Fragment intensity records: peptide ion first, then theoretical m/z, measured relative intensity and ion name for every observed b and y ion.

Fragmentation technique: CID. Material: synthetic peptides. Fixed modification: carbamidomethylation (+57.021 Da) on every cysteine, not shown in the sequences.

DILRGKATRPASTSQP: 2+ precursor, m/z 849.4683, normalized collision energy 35
498.303=60 = b4
506.307=10 = b9++
519.241=10 = y5
555.325=20 = b5
572.309=40 = y11++
590.278=20 = y6
678.871=30 = y13++
683.420=30 = b6
684.391=30 = b13++
687.331=70 = y7
727.907=60 = b14++
735.413=50 = y14++
754.457=20 = b7
791.955=1000 = y15++
944.480=30 = y9
1011.606=60 = b9
1015.517=50 = y10
1143.612=30 = y11
1200.633=180 = y12

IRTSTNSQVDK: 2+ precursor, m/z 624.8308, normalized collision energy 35
262.140=320 = y2
270.192=110 = b2
337.185=30 = b6++
361.208=180 = y3
371.240=70 = b3
380.701=130 = b7++
439.714=10 = y8++
444.730=70 = b8++
458.272=50 = b4
489.267=70 = y4
494.265=50 = b9++
551.778=110 = b10++
559.320=150 = b5
568.289=80 = y10++
576.299=290 = y5
673.363=280 = b6
690.342=110 = y6
760.395=160 = b7
791.389=50 = y7
878.421=50 = y8
888.453=700 = b8
979.469=310 = y9
987.522=1000 = b9
1102.549=890 = b10

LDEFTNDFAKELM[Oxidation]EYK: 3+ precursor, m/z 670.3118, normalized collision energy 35
229.118=80 = b2
310.176=20 = y2
358.161=40 = b3
478.742=20 = y7++
505.229=30 = b4
514.260=10 = y8++
586.254=10 = y4
587.794=50 = y9++
606.277=10 = b5
645.308=10 = y10++
655.799=20 = b11++
702.329=110 = y11++
752.853=500 = y12++
826.387=440 = y13++
828.381=20 = y6
850.380=10 = b14++
890.909=1000 = y14++
948.422=350 = y15++

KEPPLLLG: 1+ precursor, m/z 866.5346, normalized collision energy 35
512.344=20 = y5
565.334=50 = b5
609.397=1000 = y6
678.419=170 = b6
738.440=10 = y7
791.503=230 = b7

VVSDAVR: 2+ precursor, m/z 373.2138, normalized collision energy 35
175.119=30 = y1
199.144=380 = b2
274.187=30 = y2
286.176=30 = b3
345.224=340 = y3
401.203=10 = b4
460.251=30 = y4
472.240=20 = b5
547.283=1000 = y5
571.309=20 = b6
646.352=20 = y6

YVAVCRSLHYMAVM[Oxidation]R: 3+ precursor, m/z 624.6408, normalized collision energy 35
263.139=87 = b2
334.176=43 = b3
421.223=22 = y3
433.245=11 = b4
462.215=87 = y7++
475.250=22 = b8++
492.260=76 = y4
518.757=43 = y8++
543.779=207 = b9++
562.273=33 = y9++
593.275=54 = b5
640.324=11 = y10++
690.831=76 = b11++
720.339=163 = y11++
726.350=65 = b12++
769.873=152 = y12++
775.884=54 = b13++
786.364=228 = y6
805.392=1000 = y13++
836.408=22 = b7
849.402=54 = b14++
854.926=65 = y14++
923.423=33 = y7
949.492=109 = b8
1086.551=22 = b9

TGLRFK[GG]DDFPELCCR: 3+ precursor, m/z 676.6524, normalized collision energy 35
272.160=20 = b3
288.169=10 = b5++
335.150=40 = y2
409.238=80 = b6++
417.683=1000 = y6++
428.262=80 = b4
466.751=100 = b7++
491.218=370 = y7++
495.180=220 = y3
524.265=190 = b8++
548.731=50 = y8++
575.330=120 = b5
597.799=400 = b9++
606.245=40 = y9++
608.264=350 = y4
646.325=90 = b10++
710.846=50 = b11++
727.314=20 = y10++
737.307=260 = y5
767.388=110 = b12++
800.848=30 = y11++
817.468=60 = b6
834.360=880 = y6
847.404=30 = b13++
878.898=40 = y12++
927.419=30 = b14++
932.495=50 = b7
935.440=20 = y13++
963.951=20 = y14++
981.428=80 = y7
1047.522=150 = b8
1096.455=30 = y8
1194.590=260 = b9
1211.482=20 = y9

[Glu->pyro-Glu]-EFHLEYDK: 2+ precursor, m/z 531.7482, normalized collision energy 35
262.140=110 = y2
396.167=1000 = b3
402.698=680 = y6++
425.203=450 = y3
458.695=30 = b7++
476.232=10 = y7++
509.251=430 = b4
554.246=750 = y4
638.293=530 = b5
667.330=920 = y5
801.357=150 = b6
804.389=60 = y6
916.384=430 = b7

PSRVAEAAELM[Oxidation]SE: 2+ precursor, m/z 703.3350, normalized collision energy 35
235.092=241 = y2
341.193=241 = b3
356.193=69 = b7++
382.128=379 = y3
440.262=172 = b4
456.233=483 = b9++
495.212=310 = y4
511.299=310 = b5
512.775=586 = b10++
586.292=862 = b11++
611.293=103 = y11++
624.255=517 = y5
629.808=138 = b12++
640.341=896 = b6
654.809=138 = y12++
695.292=1000 = y6
711.378=759 = b7
766.329=207 = y7
782.416=828 = b8
895.371=241 = y8
911.458=896 = b9
966.408=103 = y9
1024.542=862 = b10
1065.477=207 = y10
1171.578=379 = b11
1308.610=69 = y12

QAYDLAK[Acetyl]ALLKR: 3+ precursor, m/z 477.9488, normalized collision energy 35
175.119=20 = y1
200.103=10 = b2
265.195=20 = y4++
300.713=50 = y5++
303.214=20 = y2
385.766=280 = y6++
416.298=40 = y3
421.285=1000 = y7++
452.232=10 = b8++
478.193=40 = b4
529.382=40 = y4
535.340=570 = y9++
600.419=70 = y5
616.872=440 = y10++
652.390=40 = y11++
770.525=20 = y6

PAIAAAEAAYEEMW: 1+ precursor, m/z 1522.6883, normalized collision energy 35
495.293=30 = b6
624.335=110 = b7
695.372=230 = b8
766.409=410 = b9
929.473=360 = b10
1028.403=20 = y8
1058.515=420 = b11
1099.440=20 = y9
1170.477=20 = y10
1187.558=1000 = b12
1241.514=10 = y11
1318.598=940 = b13